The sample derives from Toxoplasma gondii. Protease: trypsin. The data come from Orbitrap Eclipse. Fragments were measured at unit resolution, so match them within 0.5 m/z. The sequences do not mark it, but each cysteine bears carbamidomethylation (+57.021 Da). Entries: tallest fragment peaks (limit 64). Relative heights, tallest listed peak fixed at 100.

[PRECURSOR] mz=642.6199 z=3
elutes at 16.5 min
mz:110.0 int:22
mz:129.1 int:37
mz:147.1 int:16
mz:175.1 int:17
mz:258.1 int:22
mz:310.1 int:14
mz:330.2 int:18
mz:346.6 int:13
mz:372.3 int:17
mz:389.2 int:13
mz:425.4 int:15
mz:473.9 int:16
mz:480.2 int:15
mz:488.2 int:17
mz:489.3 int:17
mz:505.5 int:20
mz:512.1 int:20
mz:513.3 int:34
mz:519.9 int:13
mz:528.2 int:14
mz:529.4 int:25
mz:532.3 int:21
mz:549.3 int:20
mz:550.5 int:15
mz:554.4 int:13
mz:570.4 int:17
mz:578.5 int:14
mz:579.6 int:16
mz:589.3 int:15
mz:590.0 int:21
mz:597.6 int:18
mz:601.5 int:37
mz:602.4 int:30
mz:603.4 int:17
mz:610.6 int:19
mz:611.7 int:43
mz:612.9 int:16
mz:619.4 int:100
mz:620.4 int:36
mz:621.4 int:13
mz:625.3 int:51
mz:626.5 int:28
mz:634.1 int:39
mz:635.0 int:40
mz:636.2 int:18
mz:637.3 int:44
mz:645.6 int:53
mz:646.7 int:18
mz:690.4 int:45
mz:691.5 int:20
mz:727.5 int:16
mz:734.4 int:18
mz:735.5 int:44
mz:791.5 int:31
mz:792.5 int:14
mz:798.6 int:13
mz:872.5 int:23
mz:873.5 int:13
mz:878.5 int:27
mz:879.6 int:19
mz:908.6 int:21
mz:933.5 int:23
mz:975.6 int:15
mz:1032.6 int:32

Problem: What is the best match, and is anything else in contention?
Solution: ESEKYPCGPSTASYHGR (99%)

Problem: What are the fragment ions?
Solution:
175.1 → y1 +R
532.3 → y4 +YHG
619.4 → y5 +S
690.4 → y6 +A
791.5 → y7 +T
878.5 → y8 +S
975.6 → y9 +P
488.2 → y9^2+
1032.6 → y10 +G
645.6 → y12^2+ +PC
637.3 → b5
734.4 → b6 +P
110.0 → imm. H
620.4 → y5 isotope
691.5 → y6 isotope
792.5 → y7 isotope
879.6 → y8 isotope

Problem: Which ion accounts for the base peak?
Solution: m/z: 619.4 | Ion: y5 | Description: the last 5 residues (SYHGR), charge 1+